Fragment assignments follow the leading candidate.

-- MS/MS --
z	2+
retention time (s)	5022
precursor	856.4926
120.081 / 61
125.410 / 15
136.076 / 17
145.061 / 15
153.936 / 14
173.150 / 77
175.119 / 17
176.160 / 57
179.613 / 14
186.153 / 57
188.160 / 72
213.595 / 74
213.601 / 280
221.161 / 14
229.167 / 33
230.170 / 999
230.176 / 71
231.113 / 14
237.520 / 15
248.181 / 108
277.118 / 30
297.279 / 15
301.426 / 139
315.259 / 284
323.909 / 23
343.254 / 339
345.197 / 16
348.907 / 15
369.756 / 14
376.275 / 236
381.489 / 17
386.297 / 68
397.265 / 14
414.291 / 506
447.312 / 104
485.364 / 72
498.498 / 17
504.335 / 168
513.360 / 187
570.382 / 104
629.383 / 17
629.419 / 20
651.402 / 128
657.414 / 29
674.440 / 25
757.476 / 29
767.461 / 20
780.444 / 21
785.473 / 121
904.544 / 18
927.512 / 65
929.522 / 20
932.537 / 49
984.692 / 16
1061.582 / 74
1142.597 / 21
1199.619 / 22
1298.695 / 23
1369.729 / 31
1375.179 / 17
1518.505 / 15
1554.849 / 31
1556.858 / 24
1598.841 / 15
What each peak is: 376.275 -> y1, 447.312 -> y2, 504.335 -> y3, 651.402 -> y4, 780.444 -> y5, 927.512 -> y6, 1142.597 -> y8, 1199.619 -> y9, 1298.695 -> y10, 1369.729 -> y11, 343.254 -> b1, 414.291 -> b2, 513.360 -> b3, 570.382 -> b4, 657.414 -> b5, 785.473 -> b6, 932.537 -> b7, 1061.582 -> b8, 767.461 -> b6-H2O, 315.259 -> a1, 386.297 -> a2, 485.364 -> a3, 629.419 -> a5, 757.476 -> a6, 904.544 -> a7, 145.061 -> internal GS, 277.118 -> internal FE, 120.081 -> imm(F), 230.170 -> tag ion
Best candidate: [TMT6plex]-LAVGSQFEFGAK[TMT6plex]
Confidence: near certain
Close rivals: none in contention
Elemental formula: C74[13C]8H128N16[15N]2O21
Calculated monoisotopic mass: 1710.9711 Da
Mass error: -0.2 ppm
Share of listed intensity explained: 73%
Protein match: Complement factor H (Cfh, P06909)
Protein positions: 98-109
Species: Mus musculus
Measured neutral mass: 1710.971 Da
Order taken from the database: none

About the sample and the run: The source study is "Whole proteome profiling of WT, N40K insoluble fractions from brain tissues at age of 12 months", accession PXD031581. The sample was sourced from Mus musculus. Conditions of this sample: run type: fraction series; material: hippocampus; time: 12 months of age; extract: RIPA-insoluble fraction (8 M urea, 2% SDS); tmt mix: wild type and N40K transgenic; fraction: 25. The enzyme used for digestion was trypsin. Mass spectrometer: Q Exactive HF. Fragmentation method: HCD.